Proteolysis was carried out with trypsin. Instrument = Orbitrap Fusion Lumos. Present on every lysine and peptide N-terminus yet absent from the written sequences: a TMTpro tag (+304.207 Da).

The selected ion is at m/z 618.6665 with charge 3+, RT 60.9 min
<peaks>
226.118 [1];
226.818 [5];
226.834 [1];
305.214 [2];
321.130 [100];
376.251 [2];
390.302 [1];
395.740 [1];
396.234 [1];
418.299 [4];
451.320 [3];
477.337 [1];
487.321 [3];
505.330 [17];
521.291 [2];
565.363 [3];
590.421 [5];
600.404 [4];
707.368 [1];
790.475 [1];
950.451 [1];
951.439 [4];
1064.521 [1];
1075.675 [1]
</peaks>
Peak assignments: y1 +K (451.320), y2 +N (565.363), y4 +PQ (790.475), y4^2 (395.740), b2 +ES (521.291), b3 +W (707.368), b5 +Q(+0.98)D (951.439), b6 +L (1064.521), intact tag (305.214)
Peptide: ESWQ(+0.98)DLPQNK
Assignment confidence: 85%
Theoretical neutral mass: 1852.9816 Da; Error: -2.1 ppm; Explained intensity: 11%; Bond coverage: 6 of 9; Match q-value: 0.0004